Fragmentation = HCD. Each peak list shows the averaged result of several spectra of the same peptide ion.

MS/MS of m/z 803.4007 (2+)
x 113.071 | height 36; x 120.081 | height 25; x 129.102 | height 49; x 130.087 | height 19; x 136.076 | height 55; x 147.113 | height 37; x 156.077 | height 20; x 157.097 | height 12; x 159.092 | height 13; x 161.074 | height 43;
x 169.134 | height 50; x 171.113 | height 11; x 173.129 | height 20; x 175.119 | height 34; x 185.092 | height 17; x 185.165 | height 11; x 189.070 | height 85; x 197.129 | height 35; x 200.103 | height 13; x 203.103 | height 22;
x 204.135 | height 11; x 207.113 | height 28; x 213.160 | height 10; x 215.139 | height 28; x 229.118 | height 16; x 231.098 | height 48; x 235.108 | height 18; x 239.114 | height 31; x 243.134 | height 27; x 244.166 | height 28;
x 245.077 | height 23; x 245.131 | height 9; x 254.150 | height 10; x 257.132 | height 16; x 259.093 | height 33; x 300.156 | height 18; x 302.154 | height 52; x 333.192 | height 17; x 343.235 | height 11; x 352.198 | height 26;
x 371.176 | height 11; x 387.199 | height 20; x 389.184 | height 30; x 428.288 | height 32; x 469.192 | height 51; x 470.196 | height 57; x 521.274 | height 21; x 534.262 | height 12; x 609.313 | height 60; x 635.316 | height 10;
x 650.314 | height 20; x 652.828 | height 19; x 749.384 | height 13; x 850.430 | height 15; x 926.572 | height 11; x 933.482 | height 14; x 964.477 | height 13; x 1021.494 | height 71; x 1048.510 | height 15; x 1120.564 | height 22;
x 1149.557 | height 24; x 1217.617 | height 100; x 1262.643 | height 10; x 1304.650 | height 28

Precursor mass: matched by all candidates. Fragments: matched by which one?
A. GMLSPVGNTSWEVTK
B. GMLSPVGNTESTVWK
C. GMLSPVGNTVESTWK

Select C (GMLSPVGNTVESTWK).

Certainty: very strong
Labelled peaks: 129.10 y1-H2O | 130.09 y1-NH3 | 147.11 y1 | 159.09 Imm-W | 161.07 a2 | 189.07 b2 | 254.15 int PVG | 302.15 b3 | 333.19 y2 | 371.18 b4-H2O | 389.18 b4 | 521.27 y4 | 609.31 y11^2 | 650.31 y5 | 652.83 y12^2 | 749.38 y6 | 850.43 y7 | 964.48 y8 | 1021.49 y9 | 1120.56 y10 | 1217.62 y11 | 1304.65 y12